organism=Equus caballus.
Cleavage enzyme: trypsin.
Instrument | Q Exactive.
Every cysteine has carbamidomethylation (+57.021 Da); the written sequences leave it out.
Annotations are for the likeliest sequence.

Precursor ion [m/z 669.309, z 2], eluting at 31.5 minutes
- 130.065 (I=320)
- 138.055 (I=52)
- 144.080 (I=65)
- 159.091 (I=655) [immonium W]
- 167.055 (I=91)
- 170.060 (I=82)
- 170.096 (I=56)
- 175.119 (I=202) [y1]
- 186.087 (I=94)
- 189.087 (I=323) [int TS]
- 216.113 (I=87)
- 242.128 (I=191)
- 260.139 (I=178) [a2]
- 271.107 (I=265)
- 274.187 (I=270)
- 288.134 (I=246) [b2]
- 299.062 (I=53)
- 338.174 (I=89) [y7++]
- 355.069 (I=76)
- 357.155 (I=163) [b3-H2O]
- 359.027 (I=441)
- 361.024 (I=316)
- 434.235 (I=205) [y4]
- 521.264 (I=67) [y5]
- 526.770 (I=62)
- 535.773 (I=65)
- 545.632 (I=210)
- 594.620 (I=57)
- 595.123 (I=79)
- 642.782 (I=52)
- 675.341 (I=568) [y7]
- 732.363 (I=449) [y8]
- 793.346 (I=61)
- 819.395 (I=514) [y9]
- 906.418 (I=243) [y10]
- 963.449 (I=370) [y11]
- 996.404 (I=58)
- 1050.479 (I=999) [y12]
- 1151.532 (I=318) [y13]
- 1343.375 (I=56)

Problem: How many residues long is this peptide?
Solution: 14 amino acid residues.

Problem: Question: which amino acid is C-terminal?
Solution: Residue: arginine (R).

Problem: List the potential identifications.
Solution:
1) WTSGSSGPGSASTR - very strong

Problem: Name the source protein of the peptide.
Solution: Fibrinogen A-alpha chain (O97641), residues 231 to 244 (other genes whose proteins hold it: 2).

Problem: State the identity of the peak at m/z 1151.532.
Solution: m/z 1151.532 is y13: the last 13 residues (TSGSSGPGSASTR), charge 1+.